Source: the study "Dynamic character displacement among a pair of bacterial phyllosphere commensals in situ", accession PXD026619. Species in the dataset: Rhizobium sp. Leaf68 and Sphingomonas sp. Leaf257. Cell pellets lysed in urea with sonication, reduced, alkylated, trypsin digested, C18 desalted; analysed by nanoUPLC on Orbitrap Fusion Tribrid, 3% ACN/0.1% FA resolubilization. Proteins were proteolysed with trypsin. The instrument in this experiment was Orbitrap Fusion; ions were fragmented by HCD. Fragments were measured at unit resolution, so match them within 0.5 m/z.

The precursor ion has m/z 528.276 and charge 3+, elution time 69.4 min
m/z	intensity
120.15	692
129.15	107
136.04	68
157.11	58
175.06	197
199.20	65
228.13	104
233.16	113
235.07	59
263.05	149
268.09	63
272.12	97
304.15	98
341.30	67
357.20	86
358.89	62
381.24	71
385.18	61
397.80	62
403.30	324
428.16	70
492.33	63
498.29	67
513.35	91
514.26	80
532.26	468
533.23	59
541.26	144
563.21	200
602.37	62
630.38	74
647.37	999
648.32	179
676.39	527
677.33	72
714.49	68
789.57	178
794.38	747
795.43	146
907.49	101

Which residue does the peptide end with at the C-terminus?
Arginine, i.e. R.

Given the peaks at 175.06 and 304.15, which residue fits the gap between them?
The peaks are 129.09 apart, matching glutamate (E) with residue mass 129.04.

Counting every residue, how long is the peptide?
13 residues in total.

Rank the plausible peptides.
{"YKEAALLFDEVER": "99%"}

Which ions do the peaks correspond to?
120.15 (imm. F) | 157.11 (y1-H2O) | 175.06 (y1) | 304.15 (y2) | 385.18 (y3-H2O) | 397.80 (y6 2+) | 403.30 (y3) | 492.33 (b4) | 532.26 (y4) | 533.23 (y4 isotope) | 563.21 (b5) | 630.38 (y5-NH3) | 647.37 (y5) | 648.32 (y5 isotope) | 676.39 (b6) | 677.33 (b6 isotope) | 789.57 (b7) | 794.38 (y6) | 795.43 (y6 isotope) | 907.49 (y7)

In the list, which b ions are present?
b4, b5, b6 and b7.